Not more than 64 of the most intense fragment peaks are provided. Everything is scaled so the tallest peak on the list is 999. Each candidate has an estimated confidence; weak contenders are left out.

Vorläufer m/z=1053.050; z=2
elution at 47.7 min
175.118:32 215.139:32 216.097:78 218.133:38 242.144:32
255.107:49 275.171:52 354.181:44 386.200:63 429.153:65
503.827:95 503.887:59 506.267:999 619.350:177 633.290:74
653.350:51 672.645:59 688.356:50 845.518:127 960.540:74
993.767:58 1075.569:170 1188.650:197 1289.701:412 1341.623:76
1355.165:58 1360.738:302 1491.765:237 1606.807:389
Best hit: LGSQLDMATLDDLLIPSFR
Conf.: 99%
Molecular formula: C93H153N23O30S; Intensity explained: 79%; Bond coverage: 12 of 18; Protein's organism: Arabidopsis thaliana; Observed mass: 2104.085 Da; Order not fixed by the main ion series: L1-Q4, P16-F18
Fragment ions: {"y1": 175.118, "y4": 506.267, "y5": 619.350, "y7": 845.518, "y8": 960.540, "y9": 1075.569, "y10": 1188.650, "y11": 1289.701, "y12": 1360.738, "y13": 1491.765, "y14": 1606.807, "b4": 386.200, "TL internal": 215.139, "SQ internal": 216.097}

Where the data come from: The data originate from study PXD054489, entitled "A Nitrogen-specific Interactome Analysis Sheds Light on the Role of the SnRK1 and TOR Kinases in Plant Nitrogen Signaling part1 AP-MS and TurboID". Species sampled: Arabidopsis thaliana. The study maps nitrogen-dependent interactomes of the SnRK1 and TOR kinase complexes in Arabidopsis PSB-D cell suspension cultures. Bait fusions were analysed by GSrhino affinity purification or TurboID proximity labeling, in triplicate, under 48 h nitrogen starvation or after 1 mM KNO3 repletion (15 min or 1 h), with wild-type or GFP-TurboID negative controls. AP-MS: IgG magnetic bead purification of GSrhino baits, on-bead Trypsin/Lys-C digest. PL-MS: TurboID biotinylation, streptavidin enrichment under denaturing conditions, on-bead digest plus acid elution. Nano-LC on 50 cm µPAC C18 column, Q Exactive DDA top5, positive mode. Conditions of this sample: strain: PSB-D cell culture; material: cell suspension culture cells. Enzyme used for proteolysis: trypsin. The data come from Q Exactive.